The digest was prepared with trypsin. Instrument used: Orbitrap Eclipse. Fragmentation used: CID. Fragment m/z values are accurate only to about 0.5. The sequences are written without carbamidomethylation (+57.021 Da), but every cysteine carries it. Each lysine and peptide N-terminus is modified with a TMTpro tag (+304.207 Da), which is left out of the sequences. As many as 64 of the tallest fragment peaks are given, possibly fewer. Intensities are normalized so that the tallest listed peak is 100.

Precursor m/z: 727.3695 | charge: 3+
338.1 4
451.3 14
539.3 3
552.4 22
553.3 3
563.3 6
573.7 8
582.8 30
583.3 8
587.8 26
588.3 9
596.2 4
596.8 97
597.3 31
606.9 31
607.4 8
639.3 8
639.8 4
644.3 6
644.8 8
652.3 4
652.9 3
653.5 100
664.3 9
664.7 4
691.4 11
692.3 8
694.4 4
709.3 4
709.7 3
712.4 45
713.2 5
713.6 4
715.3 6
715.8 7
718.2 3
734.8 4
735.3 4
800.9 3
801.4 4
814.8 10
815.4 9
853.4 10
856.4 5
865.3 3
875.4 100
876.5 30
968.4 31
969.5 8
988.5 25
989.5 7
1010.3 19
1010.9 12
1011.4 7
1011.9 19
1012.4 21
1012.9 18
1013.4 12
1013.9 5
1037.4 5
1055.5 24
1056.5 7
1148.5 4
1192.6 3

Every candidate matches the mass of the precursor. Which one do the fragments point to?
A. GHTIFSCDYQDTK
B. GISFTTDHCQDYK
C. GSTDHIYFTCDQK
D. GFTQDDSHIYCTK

Chosen: D (GFTQDDSHIYCTK).

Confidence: secure, 99%
Identified fragments: [(451.3, "y1"), (552.4, "y2"), (712.4, "y3"), (875.4, "y4"), (988.5, "y5"), (563.3, "y6++"), (606.9, "y7++"), (664.3, "y8++"), (853.4, "b5"), (968.4, "b6"), (1055.5, "b7"), (1192.6, "b8"), (596.8, "b8++"), (653.5, "b9++"), (734.8, "b10++"), (814.8, "b11++"), (865.3, "b12++"), (694.4, "y3-H2O"), (1037.4, "b7-H2O"), (587.8, "b8-H2O++"), (644.3, "b9-H2O++"), (856.4, "b12-H2O++"), (553.3, "y2 iso1"), (713.2, "y3 iso1"), (876.5, "y4 iso1"), (969.5, "b6 iso1"), (989.5, "y5 iso1"), (1056.5, "b7 iso1")]